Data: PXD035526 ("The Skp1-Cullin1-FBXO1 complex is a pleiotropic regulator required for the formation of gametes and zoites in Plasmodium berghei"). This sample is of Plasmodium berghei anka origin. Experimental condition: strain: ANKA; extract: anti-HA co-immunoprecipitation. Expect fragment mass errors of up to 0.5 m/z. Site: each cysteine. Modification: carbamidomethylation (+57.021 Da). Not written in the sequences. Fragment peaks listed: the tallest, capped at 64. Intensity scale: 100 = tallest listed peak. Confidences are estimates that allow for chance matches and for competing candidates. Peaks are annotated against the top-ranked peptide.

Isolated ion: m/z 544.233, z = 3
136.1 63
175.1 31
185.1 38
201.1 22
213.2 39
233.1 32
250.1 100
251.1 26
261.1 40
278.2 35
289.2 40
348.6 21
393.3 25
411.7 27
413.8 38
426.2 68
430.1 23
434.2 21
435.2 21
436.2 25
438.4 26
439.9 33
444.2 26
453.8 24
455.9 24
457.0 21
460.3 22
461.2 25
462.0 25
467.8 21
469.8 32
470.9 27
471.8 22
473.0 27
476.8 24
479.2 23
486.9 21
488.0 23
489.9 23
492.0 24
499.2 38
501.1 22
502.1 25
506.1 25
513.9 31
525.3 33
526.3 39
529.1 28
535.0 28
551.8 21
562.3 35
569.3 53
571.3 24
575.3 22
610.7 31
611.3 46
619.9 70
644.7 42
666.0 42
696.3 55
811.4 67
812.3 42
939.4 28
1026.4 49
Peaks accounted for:
175.1,y1
289.2,y2
426.2,y3
525.3,y4
696.3,y6
811.4,y7
939.4,y8
1026.4,y9
513.9,y9^2+
571.3,y10^2+
619.9,y11^2+
413.8,y11^3+
278.2,b2
393.3,b3
261.1,b2-NH3
250.1,a2
136.1,immonium Y
812.3,y7 isotope
What it could be:
1) NYDPDSQN[+0.9840]GNVHNR (0.98)
Modified residues: deamidation on N8 | Molecular formula: C65H95N23O27 | Calculated mass: 1629.6768 Da | Intensity explained: 39%